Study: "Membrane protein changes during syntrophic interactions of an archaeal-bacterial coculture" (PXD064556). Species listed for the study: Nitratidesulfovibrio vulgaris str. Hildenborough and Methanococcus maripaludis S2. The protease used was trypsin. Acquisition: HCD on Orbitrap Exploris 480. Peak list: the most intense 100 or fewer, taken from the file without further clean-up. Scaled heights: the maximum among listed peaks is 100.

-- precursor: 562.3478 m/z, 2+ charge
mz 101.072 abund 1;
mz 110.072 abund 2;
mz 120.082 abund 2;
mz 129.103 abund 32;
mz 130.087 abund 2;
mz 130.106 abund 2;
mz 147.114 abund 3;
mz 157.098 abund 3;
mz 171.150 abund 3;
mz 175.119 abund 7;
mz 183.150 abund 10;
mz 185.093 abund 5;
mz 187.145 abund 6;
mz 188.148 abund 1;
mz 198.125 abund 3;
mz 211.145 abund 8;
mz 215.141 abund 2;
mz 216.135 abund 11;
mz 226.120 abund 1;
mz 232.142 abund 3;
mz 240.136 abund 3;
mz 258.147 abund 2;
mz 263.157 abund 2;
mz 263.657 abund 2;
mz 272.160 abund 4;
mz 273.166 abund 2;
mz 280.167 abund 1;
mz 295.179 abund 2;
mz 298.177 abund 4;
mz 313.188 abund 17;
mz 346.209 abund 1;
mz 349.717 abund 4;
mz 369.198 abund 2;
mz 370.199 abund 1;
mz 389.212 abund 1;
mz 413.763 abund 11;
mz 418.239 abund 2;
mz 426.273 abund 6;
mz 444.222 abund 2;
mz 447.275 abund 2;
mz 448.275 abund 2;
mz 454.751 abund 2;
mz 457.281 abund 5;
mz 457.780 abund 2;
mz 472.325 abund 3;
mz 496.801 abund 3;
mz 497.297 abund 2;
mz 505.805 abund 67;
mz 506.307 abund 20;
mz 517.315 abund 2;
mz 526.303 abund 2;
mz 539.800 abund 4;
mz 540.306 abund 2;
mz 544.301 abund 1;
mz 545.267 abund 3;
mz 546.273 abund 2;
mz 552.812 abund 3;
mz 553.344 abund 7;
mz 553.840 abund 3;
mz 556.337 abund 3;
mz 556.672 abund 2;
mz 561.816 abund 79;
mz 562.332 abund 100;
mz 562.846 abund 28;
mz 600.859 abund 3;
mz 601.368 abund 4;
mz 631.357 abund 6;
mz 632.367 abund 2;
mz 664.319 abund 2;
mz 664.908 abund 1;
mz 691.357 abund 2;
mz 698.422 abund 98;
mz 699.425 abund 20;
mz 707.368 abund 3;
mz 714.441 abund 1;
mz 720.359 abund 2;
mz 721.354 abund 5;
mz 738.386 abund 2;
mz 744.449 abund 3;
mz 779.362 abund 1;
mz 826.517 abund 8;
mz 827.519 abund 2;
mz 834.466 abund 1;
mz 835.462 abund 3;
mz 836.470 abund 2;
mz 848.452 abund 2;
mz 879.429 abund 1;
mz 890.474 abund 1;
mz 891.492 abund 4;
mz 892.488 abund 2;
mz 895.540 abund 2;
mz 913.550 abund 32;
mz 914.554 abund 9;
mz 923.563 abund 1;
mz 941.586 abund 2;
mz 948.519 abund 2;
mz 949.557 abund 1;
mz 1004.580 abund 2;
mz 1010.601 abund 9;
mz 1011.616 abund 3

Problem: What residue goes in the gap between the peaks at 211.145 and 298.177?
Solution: Spacing 87.032 -> serine (S), residue mass 87.032.

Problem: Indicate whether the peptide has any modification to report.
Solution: No modifications to list.

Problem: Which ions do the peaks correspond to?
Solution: 175.119 y1 +R, 472.325 y4 +LLA, 601.368 y5 +E, 698.422 y6 +P, 349.717 y6++, 826.517 y7 +K, 413.763 y7++, 913.550 y8 +S, 457.281 y8++, 1010.601 y9 +P, 505.805 y9++, 211.145 b2 +LP, 298.177 b3 +S, 426.273 b4 +K, 895.540 y8-H2O, 448.275 y8-H2O++, 496.801 y9-H2O++, 280.167 b3-H2O, 183.150 a2, 553.344 p-H2O++, 157.098 internal PS-CO, 185.093 internal PS, 198.125 internal SK-H2O, 216.135 internal SK, 295.179 internal PSK-H2O, 313.188 internal PSK, 457.780 y8++ M+1, 506.307 y9++ M+1, 699.425 y6 M+1, 827.519 y7 M+1, 914.554 y8 M+1

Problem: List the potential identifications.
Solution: LPSKPELLAR
Posterior probability: 99%